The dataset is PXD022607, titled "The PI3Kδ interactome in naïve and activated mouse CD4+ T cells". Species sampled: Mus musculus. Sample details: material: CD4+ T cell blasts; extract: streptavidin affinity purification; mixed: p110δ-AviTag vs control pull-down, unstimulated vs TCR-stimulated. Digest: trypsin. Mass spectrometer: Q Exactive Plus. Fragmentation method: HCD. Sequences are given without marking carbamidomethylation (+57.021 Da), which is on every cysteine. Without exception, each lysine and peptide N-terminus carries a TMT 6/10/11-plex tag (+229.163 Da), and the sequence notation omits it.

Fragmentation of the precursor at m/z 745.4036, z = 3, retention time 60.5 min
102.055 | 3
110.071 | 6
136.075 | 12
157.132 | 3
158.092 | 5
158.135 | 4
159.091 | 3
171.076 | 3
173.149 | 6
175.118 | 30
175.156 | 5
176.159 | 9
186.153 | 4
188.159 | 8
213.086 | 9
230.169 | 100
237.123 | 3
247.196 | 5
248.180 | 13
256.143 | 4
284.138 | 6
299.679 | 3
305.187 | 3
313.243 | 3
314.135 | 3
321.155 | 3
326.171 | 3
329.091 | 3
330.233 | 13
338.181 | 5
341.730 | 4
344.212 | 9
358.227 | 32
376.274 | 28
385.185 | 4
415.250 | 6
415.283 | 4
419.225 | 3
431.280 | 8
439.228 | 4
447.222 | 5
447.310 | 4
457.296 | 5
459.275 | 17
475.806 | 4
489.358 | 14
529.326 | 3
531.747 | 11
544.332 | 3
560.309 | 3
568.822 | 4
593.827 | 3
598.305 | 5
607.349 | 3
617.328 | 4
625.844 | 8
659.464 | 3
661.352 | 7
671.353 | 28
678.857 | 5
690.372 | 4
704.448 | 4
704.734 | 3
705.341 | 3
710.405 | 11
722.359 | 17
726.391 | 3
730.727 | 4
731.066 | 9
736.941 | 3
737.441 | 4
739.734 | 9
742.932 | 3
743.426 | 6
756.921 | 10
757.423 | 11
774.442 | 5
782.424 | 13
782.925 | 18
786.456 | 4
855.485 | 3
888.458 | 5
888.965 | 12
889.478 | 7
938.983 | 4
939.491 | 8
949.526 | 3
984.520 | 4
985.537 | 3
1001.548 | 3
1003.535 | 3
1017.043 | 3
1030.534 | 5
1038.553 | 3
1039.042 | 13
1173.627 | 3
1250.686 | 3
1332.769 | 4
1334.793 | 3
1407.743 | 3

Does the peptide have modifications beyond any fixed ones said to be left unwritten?
Negative.

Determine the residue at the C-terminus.
Arginine (R)

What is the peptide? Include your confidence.
* QTPDLAENGKPWTYR (0.99)

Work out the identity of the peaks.
102.055 (imm. E), 136.075 (imm. Y), 158.092 (y1-NH3), 159.091 (imm. W), 175.118 (y1), 230.169 (whole tag), 314.135 (int(TPD)), 321.155 (y2-NH3), 326.171 (int(PDL)), 330.233 (a1), 338.181 (y2), 358.227 (b1), 385.185 (int(PWT)), 431.280 (a2), 439.228 (y3), 459.275 (b2), 529.326 (int(NGK)), 560.309 (y7-NH3^2), 568.822 (y7^2), 617.328 (y8-NH3^2), 625.844 (y8^2), 671.353 (b4), 722.359 (y5), 756.921 (b10^2), 757.423 (b10^2 M+1), 782.424 (y11^2), 782.925 (y11^2 M+1), 888.458 (y13^2), 889.478 (b12-H2O^2), 938.983 (y14^2), 939.491 (y14^2 M+1), 984.520 (b7), 1030.534 (b14^2), 1250.686 (y8)